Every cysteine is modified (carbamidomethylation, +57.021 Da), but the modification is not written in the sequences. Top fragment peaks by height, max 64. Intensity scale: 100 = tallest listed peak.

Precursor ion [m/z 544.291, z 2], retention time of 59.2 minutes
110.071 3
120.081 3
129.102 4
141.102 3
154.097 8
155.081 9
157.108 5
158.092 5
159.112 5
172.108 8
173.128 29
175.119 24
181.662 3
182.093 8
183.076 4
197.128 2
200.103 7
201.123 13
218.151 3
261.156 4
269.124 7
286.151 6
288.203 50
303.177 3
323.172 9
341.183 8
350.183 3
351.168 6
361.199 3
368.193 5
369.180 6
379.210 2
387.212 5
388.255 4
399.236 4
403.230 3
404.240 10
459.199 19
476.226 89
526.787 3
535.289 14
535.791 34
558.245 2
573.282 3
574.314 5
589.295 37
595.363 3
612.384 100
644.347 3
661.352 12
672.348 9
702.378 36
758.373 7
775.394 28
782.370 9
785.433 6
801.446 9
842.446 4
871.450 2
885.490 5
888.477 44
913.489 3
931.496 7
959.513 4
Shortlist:
1. QASVLGEDIR | very strong, 99%
Modified residues: none | Theoretical neutral mass: 1086.5669 Da | Matched intensity: 37% | Species: Mycobacterium tuberculosis | Residues whose order the peaks leave open: G6-E7
Peaks accounted for:
288.203  y2+
888.477  y8+
589.295  y5+
702.378  y6+
175.119  y1+
535.289  precursor-H2O++
782.370  b8-H2O+
801.446  y7+
182.093  b2-H2O+
172.108  a2+
269.124  b3-H2O+
200.103  b2+
369.180  b4-NH3+
157.108  y1-H2O+
158.092  y1-NH3+
368.193  b4-H2O+
959.513  y9+
183.076  b2-NH3+
403.230  y3+
871.450  y8-NH3+
Probably mixed in: SLINSGEGLAK [z=2] - b2+ 201.123, y2+ 218.151, y4+ 388.255, y7+ 661.352, b8+ 758.373, y8+ 775.394

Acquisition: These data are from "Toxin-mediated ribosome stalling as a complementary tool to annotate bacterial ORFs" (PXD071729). Sample species: Mycobacterium tuberculosis H37Rv. Peptides were generated by digestion with trypsin. The peptides were measured on Orbitrap Eclipse.